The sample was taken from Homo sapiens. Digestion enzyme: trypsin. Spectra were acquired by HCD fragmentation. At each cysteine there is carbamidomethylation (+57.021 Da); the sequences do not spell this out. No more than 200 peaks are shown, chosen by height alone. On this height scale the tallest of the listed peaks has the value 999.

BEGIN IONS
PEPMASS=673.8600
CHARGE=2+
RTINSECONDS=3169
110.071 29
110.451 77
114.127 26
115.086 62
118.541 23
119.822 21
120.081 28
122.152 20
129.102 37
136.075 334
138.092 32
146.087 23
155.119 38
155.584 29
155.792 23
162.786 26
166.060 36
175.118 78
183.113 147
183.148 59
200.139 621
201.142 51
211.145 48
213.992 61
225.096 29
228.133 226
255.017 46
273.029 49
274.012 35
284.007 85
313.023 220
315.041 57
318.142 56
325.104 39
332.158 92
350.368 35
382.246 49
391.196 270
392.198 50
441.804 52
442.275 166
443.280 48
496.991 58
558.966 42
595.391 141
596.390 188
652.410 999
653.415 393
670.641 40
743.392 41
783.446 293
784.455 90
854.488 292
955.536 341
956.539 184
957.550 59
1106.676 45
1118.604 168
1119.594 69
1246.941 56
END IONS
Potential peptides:
* NLYTAMPLPIGR as its M+1 isotope [probable]
Cleavages seen: 7 of 11 | Source protein: Protein argonaute-2 (AGO2, Q9UKV8) | Species: Homo sapiens | Observed mass: 1345.705 Da (M+1 peak)
Interpreted peaks: 136.075 -> immonium Y; 175.118 -> y1+; 183.148 -> int(PL-CO); 200.139 -> a2+; 201.142 -> a2+ isotope; 211.145 -> int(PL); 228.133 -> b2+; 391.196 -> b3+; 392.198 -> b3+ isotope; 442.275 -> y4+; 443.280 -> y4+ isotope; 652.410 -> y6+; 653.415 -> y6+ isotope; 783.446 -> y7+; 784.455 -> y7+ isotope; 854.488 -> y8+; 955.536 -> y9+; 956.539 -> y9+ isotope; 957.550 -> y9+ 2nd isotope; 1118.604 -> y10+